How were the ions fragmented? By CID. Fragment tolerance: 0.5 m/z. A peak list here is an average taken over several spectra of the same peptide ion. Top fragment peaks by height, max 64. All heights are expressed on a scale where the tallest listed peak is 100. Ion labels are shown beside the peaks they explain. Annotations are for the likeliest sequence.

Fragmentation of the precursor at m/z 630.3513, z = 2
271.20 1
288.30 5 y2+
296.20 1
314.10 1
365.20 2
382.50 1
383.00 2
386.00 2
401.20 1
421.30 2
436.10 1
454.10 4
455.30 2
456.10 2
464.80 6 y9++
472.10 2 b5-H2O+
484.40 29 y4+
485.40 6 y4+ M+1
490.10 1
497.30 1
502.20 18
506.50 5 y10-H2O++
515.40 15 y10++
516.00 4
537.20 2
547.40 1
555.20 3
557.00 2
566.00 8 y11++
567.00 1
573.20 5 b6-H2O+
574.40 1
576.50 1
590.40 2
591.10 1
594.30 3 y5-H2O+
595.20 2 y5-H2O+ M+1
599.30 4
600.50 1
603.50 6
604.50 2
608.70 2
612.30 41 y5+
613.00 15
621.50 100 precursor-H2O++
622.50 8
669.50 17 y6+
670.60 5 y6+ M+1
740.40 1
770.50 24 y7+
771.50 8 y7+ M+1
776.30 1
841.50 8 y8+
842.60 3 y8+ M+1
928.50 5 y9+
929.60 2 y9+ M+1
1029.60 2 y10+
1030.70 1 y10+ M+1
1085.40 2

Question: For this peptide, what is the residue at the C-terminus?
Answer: Arginine, written R.

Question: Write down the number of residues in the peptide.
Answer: Residue count: 12.

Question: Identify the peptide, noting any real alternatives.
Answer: ETTSATGKPVLR, probability 0.99

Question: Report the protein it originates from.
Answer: Uncharacterized lipoprotein YdcL (ydcL, P64451), residues 43 to 54.

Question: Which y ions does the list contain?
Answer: y2, y4, y5, y6, y7, y8, y9, y10 and y11.